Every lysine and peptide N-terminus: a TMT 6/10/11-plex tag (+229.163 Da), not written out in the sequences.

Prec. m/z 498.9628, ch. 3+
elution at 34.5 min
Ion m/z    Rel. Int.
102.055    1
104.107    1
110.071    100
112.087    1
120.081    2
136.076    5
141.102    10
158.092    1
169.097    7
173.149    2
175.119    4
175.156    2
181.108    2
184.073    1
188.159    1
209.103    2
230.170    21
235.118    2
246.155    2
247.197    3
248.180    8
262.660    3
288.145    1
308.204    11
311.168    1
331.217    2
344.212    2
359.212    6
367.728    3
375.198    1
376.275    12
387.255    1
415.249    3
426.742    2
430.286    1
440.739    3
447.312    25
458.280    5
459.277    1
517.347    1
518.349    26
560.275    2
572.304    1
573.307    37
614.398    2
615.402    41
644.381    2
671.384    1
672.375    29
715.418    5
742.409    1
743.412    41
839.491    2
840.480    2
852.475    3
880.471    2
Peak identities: [(102.055, "immonium E"), (110.071, "immonium H"), (141.102, "int PA-CO"), (169.097, "int PA"), (181.108, "int AH-CO"), (209.103, "int AH"), (230.170, "tag ion"), (235.118, "int HP"), (308.204, "y4++"), (331.217, "a1+"), (359.212, "b1+"), (376.275, "y1+"), (430.286, "a2+"), (440.739, "b6++"), (447.312, "y2+"), (458.280, "b2+"), (518.349, "y3+"), (573.307, "b3+"), (615.402, "y4+"), (644.381, "a4+"), (672.375, "b4+"), (715.418, "a5+"), (743.412, "b5+"), (852.475, "a6+"), (880.471, "b6+")]
Candidate: EVDVAHPAAK 0.99
Modified residues: only the fixed ones
Matched intensity: 86%
Bond coverage: 9 of 9
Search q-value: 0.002
Organism: Plasmodium falciparum
Measured neutral mass: 1493.867 Da
Order taken from the database: none

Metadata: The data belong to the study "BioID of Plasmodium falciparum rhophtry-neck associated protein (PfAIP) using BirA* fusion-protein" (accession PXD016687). Sample species: Plasmodium falciparum. Experimental condition: material: schizont-infected erythrocytes; genotype: PfAIP-2xFKBP-GFP with mCherry-FRB-BirA* ligase; extract: streptavidin enrichment of biotinylated proteins; method: TMT labelling, nanoLC-MS/MS Q Exactive Plus, positive DDA; mixed samples: rapalog-treated and untreated. Peptides were generated by digestion with trypsin.